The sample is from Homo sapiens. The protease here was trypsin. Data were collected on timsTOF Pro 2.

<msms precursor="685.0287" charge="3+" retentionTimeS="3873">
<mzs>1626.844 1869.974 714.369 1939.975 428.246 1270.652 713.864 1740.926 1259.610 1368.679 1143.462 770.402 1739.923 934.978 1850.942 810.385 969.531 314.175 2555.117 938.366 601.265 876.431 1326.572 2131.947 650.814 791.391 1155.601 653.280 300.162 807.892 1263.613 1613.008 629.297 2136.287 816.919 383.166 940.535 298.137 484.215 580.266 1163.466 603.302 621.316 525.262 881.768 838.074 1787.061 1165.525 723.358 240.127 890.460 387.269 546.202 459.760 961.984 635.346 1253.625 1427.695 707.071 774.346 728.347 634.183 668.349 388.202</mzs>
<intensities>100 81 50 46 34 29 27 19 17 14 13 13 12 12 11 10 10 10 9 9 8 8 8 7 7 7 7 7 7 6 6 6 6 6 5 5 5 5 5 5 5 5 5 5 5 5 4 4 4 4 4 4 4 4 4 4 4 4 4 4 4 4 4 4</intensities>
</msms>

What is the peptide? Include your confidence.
{"LAEISLGVDGEGKEVQPPSK": 0.99}

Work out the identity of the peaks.
m/z 314.175: b3+
m/z 428.246: y4+
m/z 635.346: b13++
m/z 713.864: y14++
m/z 770.402: y15++
m/z 934.978: y18++
m/z 961.984: y19-NH3++
m/z 969.531: y9+
m/z 1155.601: y11+
m/z 1253.625: y12-NH3+
m/z 1270.652: y12+
m/z 1626.844: y16+
m/z 1739.923: y17+
m/z 1740.926: y17+ M+1
m/z 1850.942: y18-H2O+
m/z 1939.975: y19+

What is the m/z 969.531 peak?
That's y9+ at m/z 969.531, in other words the last 9 residues (GKEVQPPSK), charge 1+.